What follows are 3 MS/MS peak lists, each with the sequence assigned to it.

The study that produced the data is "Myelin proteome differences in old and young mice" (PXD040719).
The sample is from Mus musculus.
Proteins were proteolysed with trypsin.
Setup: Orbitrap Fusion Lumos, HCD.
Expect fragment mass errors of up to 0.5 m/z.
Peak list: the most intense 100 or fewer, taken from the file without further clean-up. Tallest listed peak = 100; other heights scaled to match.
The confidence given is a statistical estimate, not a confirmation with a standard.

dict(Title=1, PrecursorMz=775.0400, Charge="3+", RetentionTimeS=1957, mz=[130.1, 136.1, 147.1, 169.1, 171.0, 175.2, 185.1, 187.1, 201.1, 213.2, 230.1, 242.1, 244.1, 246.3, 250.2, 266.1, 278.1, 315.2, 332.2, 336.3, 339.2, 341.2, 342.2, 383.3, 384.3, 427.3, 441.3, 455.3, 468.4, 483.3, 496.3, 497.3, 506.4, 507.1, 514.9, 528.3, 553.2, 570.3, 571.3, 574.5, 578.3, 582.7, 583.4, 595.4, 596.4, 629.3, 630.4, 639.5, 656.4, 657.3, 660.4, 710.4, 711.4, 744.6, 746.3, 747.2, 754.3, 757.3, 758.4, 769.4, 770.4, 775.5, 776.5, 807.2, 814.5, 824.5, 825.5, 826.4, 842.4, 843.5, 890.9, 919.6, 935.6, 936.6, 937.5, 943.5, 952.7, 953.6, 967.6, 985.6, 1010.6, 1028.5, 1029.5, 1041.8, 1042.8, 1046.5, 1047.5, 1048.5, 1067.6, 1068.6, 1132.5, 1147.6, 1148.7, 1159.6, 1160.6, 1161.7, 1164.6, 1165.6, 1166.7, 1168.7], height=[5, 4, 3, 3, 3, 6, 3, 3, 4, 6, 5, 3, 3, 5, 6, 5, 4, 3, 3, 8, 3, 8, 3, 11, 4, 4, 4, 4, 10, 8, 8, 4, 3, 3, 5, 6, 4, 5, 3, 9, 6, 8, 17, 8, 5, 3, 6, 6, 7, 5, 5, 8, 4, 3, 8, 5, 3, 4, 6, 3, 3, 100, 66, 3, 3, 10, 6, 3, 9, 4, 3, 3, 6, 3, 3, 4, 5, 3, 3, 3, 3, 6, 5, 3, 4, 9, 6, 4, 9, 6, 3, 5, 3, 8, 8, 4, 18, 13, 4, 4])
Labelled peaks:
175.2 y1 +R
246.3 y2 +A
383.3 y3 +H
496.3 y4 +I
595.4 y5 +V
710.4 y6 +D
824.5 y7 +N
952.7 y8 +Q
1067.6 y9 +D
1164.6 y10 +P
582.7 y10(2+)
639.5 y11(2+) +L
278.1 b2 +NY
528.3 b4 +LH
656.4 b5 +Q
842.4 b6 +W
943.5 b7 +T
1046.5 b8 +C
1159.6 b9 +L
1147.6 y10-17
1028.5 b8-18
250.2 a2
814.5 a6
769.4 p-18(3+)
136.1 imm. Y
384.3 y3+i
497.3 y4+i
711.4 y6+i
825.5 y7+i
843.5 b6+i
953.6 y8+i
1047.5 b8+i
1068.6 y9+i
1148.7 y10-17+i
1160.6 b9+i
1165.6 y10+i
Peptide call: NYLHQWTCLPDQNDVIHAR [high]

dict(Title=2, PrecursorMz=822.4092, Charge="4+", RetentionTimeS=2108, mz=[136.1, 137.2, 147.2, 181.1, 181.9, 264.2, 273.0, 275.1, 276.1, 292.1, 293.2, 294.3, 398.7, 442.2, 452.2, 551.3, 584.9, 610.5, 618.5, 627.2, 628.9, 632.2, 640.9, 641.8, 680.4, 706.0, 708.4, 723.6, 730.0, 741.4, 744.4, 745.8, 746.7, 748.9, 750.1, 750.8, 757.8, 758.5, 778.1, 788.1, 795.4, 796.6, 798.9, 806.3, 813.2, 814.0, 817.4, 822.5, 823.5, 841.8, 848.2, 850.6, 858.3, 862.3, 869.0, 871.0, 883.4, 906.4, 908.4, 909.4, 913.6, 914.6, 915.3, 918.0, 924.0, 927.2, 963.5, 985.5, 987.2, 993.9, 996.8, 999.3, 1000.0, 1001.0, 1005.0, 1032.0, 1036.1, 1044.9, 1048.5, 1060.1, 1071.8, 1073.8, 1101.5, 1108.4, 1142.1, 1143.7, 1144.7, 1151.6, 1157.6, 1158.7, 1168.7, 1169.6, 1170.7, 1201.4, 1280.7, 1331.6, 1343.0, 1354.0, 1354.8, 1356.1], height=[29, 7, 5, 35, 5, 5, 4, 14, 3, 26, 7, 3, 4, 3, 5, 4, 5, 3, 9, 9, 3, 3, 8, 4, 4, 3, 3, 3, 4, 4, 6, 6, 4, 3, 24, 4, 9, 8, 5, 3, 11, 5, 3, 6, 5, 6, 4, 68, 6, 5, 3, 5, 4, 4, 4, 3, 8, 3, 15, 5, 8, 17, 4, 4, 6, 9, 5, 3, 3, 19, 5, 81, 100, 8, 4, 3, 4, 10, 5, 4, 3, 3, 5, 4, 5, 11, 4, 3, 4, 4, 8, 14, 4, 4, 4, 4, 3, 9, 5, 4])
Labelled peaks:
147.2 y1 +K
551.3 y5
680.4 y6 +E
795.4 y7 +D
908.4 y8 +I
1168.7 y10 +PY
927.2 y16(2+)
618.5 y16(3+)
999.3 y27(3+)
292.1 b2 +YQ
632.2 b6
1060.1 b19(2+)
275.1 b2-17
264.2 a2
136.1 imm. Y
796.6 y7+i
909.4 y8+i
Peptide call: YQPEGGRDAISIFHYAKGQPYIDEVGTFK [high]

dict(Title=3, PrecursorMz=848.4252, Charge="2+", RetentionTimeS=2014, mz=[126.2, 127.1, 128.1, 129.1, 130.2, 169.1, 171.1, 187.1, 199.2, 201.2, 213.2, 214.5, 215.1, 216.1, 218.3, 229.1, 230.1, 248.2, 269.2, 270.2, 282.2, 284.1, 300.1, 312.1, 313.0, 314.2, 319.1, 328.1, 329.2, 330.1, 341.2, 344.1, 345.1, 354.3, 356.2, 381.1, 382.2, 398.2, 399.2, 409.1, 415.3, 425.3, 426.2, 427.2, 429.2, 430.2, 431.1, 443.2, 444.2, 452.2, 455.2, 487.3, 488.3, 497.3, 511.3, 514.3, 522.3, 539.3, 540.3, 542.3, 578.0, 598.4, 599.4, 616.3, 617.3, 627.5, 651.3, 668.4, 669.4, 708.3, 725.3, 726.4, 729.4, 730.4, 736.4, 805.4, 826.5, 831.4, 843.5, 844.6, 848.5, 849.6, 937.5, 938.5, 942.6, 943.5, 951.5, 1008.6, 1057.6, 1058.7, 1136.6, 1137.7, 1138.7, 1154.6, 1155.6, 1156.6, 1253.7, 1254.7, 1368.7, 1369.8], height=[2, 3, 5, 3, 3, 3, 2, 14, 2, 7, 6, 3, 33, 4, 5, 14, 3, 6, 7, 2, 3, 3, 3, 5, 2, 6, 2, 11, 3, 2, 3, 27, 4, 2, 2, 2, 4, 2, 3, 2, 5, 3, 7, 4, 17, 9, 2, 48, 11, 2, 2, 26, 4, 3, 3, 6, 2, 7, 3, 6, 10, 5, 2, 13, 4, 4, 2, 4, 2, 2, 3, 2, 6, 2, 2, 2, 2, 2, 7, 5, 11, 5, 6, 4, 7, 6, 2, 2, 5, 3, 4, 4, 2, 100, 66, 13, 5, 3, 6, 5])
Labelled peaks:
218.3 y2 +AK
430.2 y4 +PD
487.3 y5 +G
616.3 y6 +E
729.4 y7 +I
942.6 y9 +VN
1154.6 y11 +PD
578.0 y11(2+)
1253.7 y12 +V
1368.7 y13 +D
215.1 b2 +VD
328.1 b3 +I
443.2 b4 +D
542.3 b5 +V
201.2 y2-17
1136.6 y11-18
425.3 b4-18
736.4 b7-18
187.1 a2
300.1 a3
415.3 a4
514.3 a5
431.1 y4+i
444.2 b4+i
488.3 y5+i
617.3 y6+i
730.4 y7+i
943.5 y9+i
1155.6 y11+i
1254.7 y12+i
1369.8 y13+i
Peptide call: VDIDVPDVNIEGPDAK [fairly high]